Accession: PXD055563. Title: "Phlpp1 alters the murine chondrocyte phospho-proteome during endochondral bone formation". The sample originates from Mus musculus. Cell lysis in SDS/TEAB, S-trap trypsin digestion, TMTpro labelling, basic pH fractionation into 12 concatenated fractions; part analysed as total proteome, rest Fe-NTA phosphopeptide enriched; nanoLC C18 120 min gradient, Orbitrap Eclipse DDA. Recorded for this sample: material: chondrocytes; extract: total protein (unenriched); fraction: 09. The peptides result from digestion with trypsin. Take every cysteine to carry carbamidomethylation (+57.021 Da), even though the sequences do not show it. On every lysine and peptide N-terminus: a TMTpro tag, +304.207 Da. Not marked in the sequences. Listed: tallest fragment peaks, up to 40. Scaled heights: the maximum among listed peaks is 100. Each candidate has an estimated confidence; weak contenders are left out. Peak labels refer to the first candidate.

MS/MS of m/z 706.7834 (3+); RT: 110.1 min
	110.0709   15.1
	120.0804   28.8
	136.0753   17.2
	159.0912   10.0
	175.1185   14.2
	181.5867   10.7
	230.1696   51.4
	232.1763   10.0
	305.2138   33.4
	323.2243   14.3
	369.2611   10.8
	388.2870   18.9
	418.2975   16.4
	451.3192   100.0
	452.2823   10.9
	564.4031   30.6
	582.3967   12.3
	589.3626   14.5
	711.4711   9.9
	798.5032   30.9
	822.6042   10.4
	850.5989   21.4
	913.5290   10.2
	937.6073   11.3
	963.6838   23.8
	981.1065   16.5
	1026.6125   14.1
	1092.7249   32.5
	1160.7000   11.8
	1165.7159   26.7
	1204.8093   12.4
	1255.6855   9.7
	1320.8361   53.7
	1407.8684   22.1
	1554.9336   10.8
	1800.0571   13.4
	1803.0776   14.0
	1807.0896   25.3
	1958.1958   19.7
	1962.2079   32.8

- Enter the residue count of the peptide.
  The peptide is 10 residues long.

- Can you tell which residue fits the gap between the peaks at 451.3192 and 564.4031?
  The gap is 113.0839, which matches leucine or isoleucine (L/I), residue mass 113.0841.

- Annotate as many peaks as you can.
  y1 at 451.3192, y2 at 564.4031, y3 at 711.4711, y4 at 798.5032, y5 at 913.5290, y6 at 1026.6125, b1²⁺ at 369.2611, b2 at 850.5989, b3 at 963.6838, b4 at 1092.7249, b6 at 1320.8361, b7 at 1407.8684, b8 at 1554.9336, a2 at 822.6042, Imm-F at 120.0804, whole tag at 305.2138

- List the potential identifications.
  KLLELDSFLK - 0.99

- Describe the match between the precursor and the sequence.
  Calculated m/z 706.7833 implies an error of +0.1 ppm.